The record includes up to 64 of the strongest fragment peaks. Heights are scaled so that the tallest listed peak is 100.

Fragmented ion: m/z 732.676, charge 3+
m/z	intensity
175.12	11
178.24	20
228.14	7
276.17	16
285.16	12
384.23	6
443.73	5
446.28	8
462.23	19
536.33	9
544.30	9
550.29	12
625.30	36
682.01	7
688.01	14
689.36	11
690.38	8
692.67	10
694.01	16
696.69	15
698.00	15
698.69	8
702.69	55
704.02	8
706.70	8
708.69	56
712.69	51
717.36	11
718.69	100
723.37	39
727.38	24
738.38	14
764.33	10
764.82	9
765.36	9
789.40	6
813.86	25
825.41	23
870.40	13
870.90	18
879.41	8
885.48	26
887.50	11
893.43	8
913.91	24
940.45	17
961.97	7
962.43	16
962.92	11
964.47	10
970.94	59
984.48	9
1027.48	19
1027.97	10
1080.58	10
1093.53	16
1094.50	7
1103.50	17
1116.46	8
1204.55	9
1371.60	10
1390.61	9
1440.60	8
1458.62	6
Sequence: AAINSLVDSAEYDSLYGETR plus a sodium ion in place of a proton (+21.982 Da), site not determined (confidence 90%)
Precursor neutral mass: 2195.006 Da
Peak annotations: 175.12 y1; 276.17 y2; 462.23 y4; 625.30 y5; 738.38 y6; 813.86 y14^2; 825.41 y7; 870.40 y15^2; 870.90 y15^2 M+1; 893.43 b9; 913.91 y16^2; 940.45 y8; 964.47 b10; 970.94 y17^2; 1027.48 y18^2; 1093.53 b11; 1103.50 y9; 1371.60 b13; 1390.61 y12; 1458.62 b14

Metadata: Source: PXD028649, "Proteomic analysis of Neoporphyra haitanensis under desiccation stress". Sample species: Pyropia haitanensis. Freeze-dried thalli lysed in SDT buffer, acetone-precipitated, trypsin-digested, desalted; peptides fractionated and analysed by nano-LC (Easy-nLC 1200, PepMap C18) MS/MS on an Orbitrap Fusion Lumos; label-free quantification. Conditions of this sample: material: thalli; treatment: hydrated (control). The protein sample was treated with trypsin for digestion. Spectra were acquired by HCD fragmentation; the instrument was Orbitrap Fusion Lumos.